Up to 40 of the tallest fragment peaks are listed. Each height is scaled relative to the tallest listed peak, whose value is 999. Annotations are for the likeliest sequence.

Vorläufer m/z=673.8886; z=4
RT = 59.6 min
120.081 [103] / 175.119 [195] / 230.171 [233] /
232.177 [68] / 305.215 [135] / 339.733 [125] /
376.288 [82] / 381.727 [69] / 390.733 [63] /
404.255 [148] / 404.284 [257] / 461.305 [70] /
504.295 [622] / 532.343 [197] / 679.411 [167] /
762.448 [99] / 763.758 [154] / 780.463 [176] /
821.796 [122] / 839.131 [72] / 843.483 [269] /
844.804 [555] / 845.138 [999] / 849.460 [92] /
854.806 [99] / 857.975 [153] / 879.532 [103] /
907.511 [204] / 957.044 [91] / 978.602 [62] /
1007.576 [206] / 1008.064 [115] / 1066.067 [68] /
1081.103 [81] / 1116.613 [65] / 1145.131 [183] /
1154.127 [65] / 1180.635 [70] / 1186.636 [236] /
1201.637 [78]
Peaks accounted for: 175.119 [y1]; 339.733 [y3 2+]; 404.255 [y4 2+]; 1007.576 [y6]; 504.295 [y6 2+]; 857.975 [y9 2+]; 907.511 [y10 2+]; 957.044 [y11 2+]; 1081.103 [y13 2+]; 1116.613 [y14 2+]; 1145.131 [y15 2+]; 763.758 [y15 3+]; 404.284 [b1]; 461.305 [b2]; 532.343 [b3]; 679.411 [b4]; 780.463 [b5]; 879.532 [b6]; 978.602 [b7]; 843.483 [b10 2+]; 849.460 [y9-NH3 2+]; 762.448 [b5-H2O]; 376.288 [a1]; 120.081 [imm. F]; 305.215 [cleaved tag]
Shortlist:
1. (+304.21)-VGAFTVVC(+57.02)K(+304.21)DAEEAK(+304.21)R (confidence 99%)
Theoretical neutral mass: 2691.5200 Da; Error: +2.0 ppm; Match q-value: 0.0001; Protein's organism: Mus musculus

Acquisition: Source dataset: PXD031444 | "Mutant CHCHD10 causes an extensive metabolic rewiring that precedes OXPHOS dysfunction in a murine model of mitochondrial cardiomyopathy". The sample material stems from Mus musculus. Sample conditions: material: heart. Digestion of the proteins employed trypsin. The instrument in this experiment was Orbitrap Fusion Lumos; ions were fragmented by HCD.